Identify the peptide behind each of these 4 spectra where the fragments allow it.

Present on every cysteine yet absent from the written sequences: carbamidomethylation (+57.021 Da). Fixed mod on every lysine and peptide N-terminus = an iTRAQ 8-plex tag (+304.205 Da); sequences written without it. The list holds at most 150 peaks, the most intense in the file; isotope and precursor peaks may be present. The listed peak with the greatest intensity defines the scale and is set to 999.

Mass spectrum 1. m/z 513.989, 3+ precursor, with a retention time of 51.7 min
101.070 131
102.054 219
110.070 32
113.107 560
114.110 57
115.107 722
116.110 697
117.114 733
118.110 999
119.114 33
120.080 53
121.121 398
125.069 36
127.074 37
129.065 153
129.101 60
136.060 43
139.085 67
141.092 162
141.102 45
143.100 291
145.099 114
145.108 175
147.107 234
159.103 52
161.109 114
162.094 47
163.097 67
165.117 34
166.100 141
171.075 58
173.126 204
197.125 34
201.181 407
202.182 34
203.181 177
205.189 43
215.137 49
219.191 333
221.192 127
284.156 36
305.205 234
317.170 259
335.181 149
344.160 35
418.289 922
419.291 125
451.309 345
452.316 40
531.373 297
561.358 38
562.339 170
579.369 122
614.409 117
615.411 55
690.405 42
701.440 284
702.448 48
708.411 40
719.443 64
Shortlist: {"IITSIEQK": "50%"}
Neutral mass: 1538.945 Da
Fragment matches: y2 at 579.369; y3 at 708.411; b1 at 418.289; b2 at 531.373; y2-NH3 at 562.339; y3-H2O at 690.405; b3-H2O at 614.409; b4-H2O at 701.440; immonium Q at 101.070; immonium E at 102.054; reporter at 113.107; reporter at 114.110; reporter at 115.107; reporter at 116.110; reporter at 117.114; reporter at 118.110; reporter at 119.114; reporter at 121.121; b1 13C at 419.291; b3-H2O 13C at 615.411; b4-H2O 13C at 702.448

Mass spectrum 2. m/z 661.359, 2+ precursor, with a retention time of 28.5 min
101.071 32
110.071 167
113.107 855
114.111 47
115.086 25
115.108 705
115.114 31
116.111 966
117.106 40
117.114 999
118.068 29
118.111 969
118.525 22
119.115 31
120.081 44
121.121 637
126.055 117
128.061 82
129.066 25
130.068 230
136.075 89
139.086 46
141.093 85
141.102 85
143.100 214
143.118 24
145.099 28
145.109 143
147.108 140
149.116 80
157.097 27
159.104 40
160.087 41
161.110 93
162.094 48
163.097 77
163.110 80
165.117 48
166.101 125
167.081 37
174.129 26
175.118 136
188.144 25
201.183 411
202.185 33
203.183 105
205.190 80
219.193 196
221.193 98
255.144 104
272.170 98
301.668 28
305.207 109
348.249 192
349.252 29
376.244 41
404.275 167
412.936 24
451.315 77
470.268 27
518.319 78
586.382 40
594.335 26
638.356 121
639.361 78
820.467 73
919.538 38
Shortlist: {"VIS[Phospho]PAPTPR": "80%"}
Neutral mass: 1320.703 Da
Fragment matches: y1 at 175.118; y2 at 272.170; y4 at 470.268; y6 at 638.356; b1 at 404.275; y2-NH3 at 255.144; y8-H3PO4 at 820.467; b3-H3PO4 at 586.382; tag ion at 305.207; reporter at 113.107; reporter at 114.111; reporter at 115.108; reporter at 115.114; reporter at 116.111; reporter at 117.106; reporter at 117.114; reporter at 118.111; reporter at 119.115; reporter at 121.121; y6 13C at 639.361

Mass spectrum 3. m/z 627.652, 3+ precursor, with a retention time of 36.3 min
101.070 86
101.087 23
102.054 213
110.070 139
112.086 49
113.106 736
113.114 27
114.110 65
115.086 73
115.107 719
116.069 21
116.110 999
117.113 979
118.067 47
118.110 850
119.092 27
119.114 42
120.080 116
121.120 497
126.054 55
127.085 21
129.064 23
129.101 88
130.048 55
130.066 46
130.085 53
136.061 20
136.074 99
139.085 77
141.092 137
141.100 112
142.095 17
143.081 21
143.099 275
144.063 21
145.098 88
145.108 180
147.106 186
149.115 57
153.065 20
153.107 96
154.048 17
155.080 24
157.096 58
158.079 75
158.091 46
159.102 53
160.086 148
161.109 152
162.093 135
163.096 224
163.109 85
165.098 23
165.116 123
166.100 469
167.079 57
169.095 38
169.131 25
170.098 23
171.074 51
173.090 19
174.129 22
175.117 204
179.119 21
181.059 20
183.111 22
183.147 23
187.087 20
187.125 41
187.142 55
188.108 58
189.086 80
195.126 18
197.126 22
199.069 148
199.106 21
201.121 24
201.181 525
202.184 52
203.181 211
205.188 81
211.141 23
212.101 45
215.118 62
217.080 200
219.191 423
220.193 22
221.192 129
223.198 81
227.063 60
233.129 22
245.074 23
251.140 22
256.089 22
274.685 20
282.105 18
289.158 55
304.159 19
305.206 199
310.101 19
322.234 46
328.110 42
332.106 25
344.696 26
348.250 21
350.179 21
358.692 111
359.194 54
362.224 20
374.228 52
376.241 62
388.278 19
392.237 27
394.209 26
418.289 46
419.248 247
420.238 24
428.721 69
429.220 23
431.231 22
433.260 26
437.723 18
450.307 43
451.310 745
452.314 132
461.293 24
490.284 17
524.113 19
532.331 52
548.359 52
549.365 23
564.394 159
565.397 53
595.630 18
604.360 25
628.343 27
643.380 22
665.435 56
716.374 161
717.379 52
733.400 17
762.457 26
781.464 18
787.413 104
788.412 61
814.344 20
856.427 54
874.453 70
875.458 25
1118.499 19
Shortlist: {"NLS[Phospho]DASEDTLK": "65%"}
Neutral mass: 1879.934 Da
Fragment matches: y1 at 451.310; y2 at 564.394; b1 at 419.248; b2 at 532.331; y4-H2O at 762.457; b4-H3PO4 at 716.374; b5-H3PO4 at 787.413; b6-H3PO4 at 874.453; immonium E at 102.054; reporter at 113.106; reporter at 113.114; reporter at 114.110; reporter at 115.107; reporter at 116.110; reporter at 117.113; reporter at 118.110; reporter at 119.114; reporter at 121.120; y1 13C at 452.314; y2 13C at 565.397; b4-H3PO4 13C at 717.379; b5-H3PO4 13C at 788.412; b6-H3PO4 13C at 875.458

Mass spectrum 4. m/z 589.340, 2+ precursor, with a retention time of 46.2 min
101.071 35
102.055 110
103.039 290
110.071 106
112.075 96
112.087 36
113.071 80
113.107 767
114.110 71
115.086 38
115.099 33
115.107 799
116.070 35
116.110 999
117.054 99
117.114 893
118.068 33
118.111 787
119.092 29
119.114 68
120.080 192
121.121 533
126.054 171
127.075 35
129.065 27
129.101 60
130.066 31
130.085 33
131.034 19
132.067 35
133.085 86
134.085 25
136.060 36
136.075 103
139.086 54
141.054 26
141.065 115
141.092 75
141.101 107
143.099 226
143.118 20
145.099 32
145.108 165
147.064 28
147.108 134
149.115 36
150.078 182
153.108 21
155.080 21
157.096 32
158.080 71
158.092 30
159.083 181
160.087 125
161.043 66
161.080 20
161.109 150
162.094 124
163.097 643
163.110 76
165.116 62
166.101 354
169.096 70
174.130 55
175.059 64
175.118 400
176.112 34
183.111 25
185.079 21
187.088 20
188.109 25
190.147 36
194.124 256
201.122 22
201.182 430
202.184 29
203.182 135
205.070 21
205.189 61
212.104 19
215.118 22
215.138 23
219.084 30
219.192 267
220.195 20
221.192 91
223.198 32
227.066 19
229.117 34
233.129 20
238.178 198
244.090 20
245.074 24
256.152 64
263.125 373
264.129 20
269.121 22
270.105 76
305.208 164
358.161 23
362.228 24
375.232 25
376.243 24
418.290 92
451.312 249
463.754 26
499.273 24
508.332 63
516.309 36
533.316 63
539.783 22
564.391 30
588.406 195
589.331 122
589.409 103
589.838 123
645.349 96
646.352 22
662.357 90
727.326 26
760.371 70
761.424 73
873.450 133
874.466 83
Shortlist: {"LDEVIER": "60%"}
Neutral mass: 1176.665 Da
Fragment matches: y1 at 175.118; y4 at 516.309; y5 at 645.349; y6 at 760.371; b1 at 418.290; b2 at 533.316; b3 at 662.357; b4 at 761.424; y1-NH3 at 158.092; precursor²⁺ at 589.331; immonium E at 102.055; immonium R-NH3 at 112.087; tag ion at 305.208; reporter at 113.107; reporter at 114.110; reporter at 115.107; reporter at 116.110; reporter at 117.114; reporter at 118.111; reporter at 119.114; reporter at 121.121; precursor²⁺ 13C at 589.838; y5 13C at 646.352

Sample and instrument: Sample organism: Drosophila melanogaster. Recorded for this sample: material: male reproductive system (testis, accessory gland, ejaculatory duct, ejaculatory bulb); extract: TiO2 phosphopeptide enrichment; mixed conditions: Wolbachia wMel-infected and uninfected males, 3 replicates each. The proteins underwent trypsin digestion. Instrument: Q Exactive HF; fragmentation: HCD.